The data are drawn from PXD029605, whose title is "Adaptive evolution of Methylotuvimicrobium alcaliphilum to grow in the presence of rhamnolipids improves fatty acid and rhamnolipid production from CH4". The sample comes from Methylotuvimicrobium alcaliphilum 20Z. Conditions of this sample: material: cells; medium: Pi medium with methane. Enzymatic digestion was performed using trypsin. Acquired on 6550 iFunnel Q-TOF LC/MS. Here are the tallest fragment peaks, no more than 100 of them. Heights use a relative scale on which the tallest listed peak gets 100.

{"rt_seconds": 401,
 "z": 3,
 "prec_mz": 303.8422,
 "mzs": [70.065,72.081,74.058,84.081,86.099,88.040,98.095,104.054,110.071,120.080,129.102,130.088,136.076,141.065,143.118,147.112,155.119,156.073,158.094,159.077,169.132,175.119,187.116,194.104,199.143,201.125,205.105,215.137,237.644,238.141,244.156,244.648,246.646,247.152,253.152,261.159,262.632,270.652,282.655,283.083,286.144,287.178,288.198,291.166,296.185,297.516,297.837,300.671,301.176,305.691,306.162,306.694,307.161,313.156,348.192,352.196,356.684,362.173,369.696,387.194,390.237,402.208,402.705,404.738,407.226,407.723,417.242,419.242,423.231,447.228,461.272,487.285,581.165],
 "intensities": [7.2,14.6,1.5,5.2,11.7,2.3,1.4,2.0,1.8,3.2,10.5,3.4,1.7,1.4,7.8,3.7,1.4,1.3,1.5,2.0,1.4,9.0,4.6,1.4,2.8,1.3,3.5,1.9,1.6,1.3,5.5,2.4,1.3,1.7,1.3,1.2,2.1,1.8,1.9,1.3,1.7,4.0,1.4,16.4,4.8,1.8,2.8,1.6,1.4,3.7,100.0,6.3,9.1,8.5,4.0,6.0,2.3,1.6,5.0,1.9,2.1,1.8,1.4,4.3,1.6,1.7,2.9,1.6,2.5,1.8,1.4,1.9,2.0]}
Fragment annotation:
70.065: P immonium
72.081: V immonium
74.058: y1++
84.081: K-NH3 immonium
86.099: L/I immonium
110.071: H immonium
129.102: y1-H2O+
130.088: y1-NH3+
147.112: y1+
215.137: b2+
291.166: y3+
297.837: p-H2O+++
301.176: b6-H2O++
348.192: y7++
352.196: b3+
390.237: y4+
404.738: y8++
423.231: b4+
487.285: y5+
Potential peptides:
  TIHAPVGSK	0.99
Elemental formula: C40H68N12O12 | Calculated monoisotopic mass: 908.5080 Da | Backbone bonds with an ion: 7 of 8 | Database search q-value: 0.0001 | Taxon: Methylotuvimicrobium alcaliphilum | Residues whose order the peaks leave open: G7-S8